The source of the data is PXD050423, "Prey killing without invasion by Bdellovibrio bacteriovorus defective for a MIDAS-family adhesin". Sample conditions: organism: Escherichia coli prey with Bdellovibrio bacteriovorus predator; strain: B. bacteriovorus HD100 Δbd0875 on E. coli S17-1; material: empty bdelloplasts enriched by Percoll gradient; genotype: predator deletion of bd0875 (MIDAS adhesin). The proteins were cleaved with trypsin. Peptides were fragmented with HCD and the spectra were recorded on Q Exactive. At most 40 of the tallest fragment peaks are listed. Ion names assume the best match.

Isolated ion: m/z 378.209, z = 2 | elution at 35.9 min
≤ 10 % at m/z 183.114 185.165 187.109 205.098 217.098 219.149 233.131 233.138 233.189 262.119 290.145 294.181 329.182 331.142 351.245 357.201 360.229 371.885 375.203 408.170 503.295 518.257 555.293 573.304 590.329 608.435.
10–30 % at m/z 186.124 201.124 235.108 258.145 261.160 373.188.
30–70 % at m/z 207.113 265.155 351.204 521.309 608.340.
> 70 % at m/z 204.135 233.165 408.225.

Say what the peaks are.
183.114 internal SI-H2O, 186.124 y2-H2O, 187.109 y2-NH3, 201.124 internal SI, 204.135 y2, 205.098 internal GF, 207.113 a2, 217.098 b2-H2O, 235.108 b2, 258.145 internal SIG, 261.160 y5(2+), 262.119 internal GFG, 351.204 y3, 375.203 internal IGFG, 408.225 y4, 521.309 y5, 590.329 y6-H2O, 608.340 y6

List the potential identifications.
FSIGFGK
ID confidence: 0.99
Could also be: none